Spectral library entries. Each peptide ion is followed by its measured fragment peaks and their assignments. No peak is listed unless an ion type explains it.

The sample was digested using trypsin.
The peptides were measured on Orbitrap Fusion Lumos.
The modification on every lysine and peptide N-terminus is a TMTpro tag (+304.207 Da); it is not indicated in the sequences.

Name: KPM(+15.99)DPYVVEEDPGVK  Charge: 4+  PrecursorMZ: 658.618
[136.0755,0.05] imm. Y,
[155.0812,0.17] internal PG,
[201.1231,0.04] internal VE-CO,
[213.0866,0.05] internal DP,
[229.1178,0.09] internal VE,
[254.1490,0.05] internal PGV,
[270.1079,0.05] internal DPG,
[352.7347,0.60] y4++,
[356.1081,0.07] internal EED-H2O,
[360.1216,0.05] internal PM(+15.99)D,
[369.2618,0.25] b1++,
[374.1184,0.05] internal EED,
[410.2477,0.02] y5++,
[451.3200,0.93] y1,
[473.1883,0.03] internal VEED,
[491.3063,0.07] b3++,
[548.8194,1.00] b4++,
[550.3885,0.26] y2,
[597.3453,0.15] b5++,
[607.4097,0.48] y3,
[678.8774,0.85] b6++,
[704.4622,0.65] y4,
[728.4115,0.63] b7++,
[737.5172,0.17] b1,
[777.9455,0.21] b8++,
[819.4892,0.07] y5,
[842.4669,0.07] b9++,
[906.9908,0.03] b10++,
[948.5289,0.03] y6,
[964.5012,0.09] b11++,
[1032.6322,0.04] b4-CH4SO,
[1077.5781,0.01] y7,
[1096.6317,0.05] b4
Probability: 99%

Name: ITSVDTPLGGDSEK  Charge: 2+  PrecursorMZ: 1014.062
[305.2132,0.28] intact tag,
[390.3035,0.37] a1,
[418.2976,1.00] b1,
[451.3191,0.48] y1,
[519.3452,0.41] b2,
[578.3813,0.06] a3,
[580.3613,0.11] y2,
[588.3674,0.08] b3-H2O,
[606.3773,0.38] b3,
[667.3938,0.66] y3,
[677.4498,0.08] a4,
[687.4336,0.10] b4-H2O,
[705.4457,0.28] b4,
[782.4163,0.11] y4,
[820.4709,0.98] b5,
[839.4415,0.20] y5,
[893.5231,0.10] a6,
[896.4619,0.46] y6,
[903.5103,0.06] b6-H2O,
[921.5188,0.54] b6,
[1005.0565,0.06] prec-H2O++,
[1005.5546,0.34] prec-NH3++,
[1009.5484,0.05] y7,
[1010.5438,0.06] y7 isotope,
[1106.5990,0.70] y8,
[1107.6010,0.76] y8 isotope,
[1131.6526,0.14] b8,
[1132.6611,0.15] b8 isotope,
[1207.6448,0.47] y9,
[1322.6730,0.21] y10,
[1323.6758,0.25] y10 isotope,
[1360.7313,0.12] b11,
[1508.7643,0.08] y12,
[1509.7668,0.14] y12 isotope,
[1592.8081,0.05] y13-NH3,
[1609.8221,0.11] y13
Probability: 99%